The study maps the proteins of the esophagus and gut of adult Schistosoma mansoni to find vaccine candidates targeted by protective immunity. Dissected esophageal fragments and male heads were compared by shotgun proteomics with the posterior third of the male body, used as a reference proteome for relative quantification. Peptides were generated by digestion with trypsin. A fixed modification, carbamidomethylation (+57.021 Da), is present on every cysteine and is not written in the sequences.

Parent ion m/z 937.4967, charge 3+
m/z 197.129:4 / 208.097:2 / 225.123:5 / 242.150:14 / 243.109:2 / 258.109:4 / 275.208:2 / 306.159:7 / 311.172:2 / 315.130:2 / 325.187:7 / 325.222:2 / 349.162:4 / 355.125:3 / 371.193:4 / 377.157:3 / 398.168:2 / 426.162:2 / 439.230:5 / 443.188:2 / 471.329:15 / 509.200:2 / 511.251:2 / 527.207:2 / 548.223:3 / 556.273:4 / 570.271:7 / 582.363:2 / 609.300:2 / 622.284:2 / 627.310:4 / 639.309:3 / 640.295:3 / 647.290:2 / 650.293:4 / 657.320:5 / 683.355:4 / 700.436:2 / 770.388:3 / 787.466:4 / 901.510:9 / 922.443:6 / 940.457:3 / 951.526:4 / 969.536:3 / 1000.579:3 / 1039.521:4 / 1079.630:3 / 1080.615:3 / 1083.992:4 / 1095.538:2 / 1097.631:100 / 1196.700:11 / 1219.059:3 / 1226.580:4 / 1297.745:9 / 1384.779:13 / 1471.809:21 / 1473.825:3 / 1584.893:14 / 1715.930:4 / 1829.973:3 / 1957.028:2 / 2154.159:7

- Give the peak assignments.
  y2 (275.208); y4 (471.329); y6 (700.436); y7 (787.466); y8 (901.510); y9 (1000.579); y10 (1097.631); y11 (1196.700); y12 (1297.745); y13 (1384.779); y14 (1471.809); y15 (1584.893); y16 (1715.930); y17 (1829.973); y20 (2154.159); b2 (242.150); b3 (371.193); b5 (556.273); b6 (657.320); b10 (1095.538); b11 (1226.580); y5-NH3 (582.363); y10-H2O (1079.630); b2-NH3 (225.123); b6-H2O (639.309); b6-NH3 (640.295); PV internal (197.129); QN internal (243.109); QE internal (258.109); PVN internal (311.172); ENA internal (315.130); PVQ internal (325.187); PVK internal (325.222); PVQN internal (439.230); QENA internal (443.188); PVQNM internal (570.271); PVNSTQ internal (627.310); PVQNML internal (683.355)

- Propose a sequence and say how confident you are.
  IQENATPVQNMLSSTVPVNSTQPVKK
Confidence: 99%

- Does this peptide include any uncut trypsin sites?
  The enzyme failed to cut after K25, giving a count of 1.

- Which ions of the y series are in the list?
  y2, y4, y6, y7, y8, y9, y10, y11, y12, y13, y14, y15, y16, y17 and y20.

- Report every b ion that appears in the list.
  b2, b3, b5, b6, b10 and b11.

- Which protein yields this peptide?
  Putative rab15, 13, 10, 1, 35, 5, and (A0A3Q0KV72), residues 169 to 194.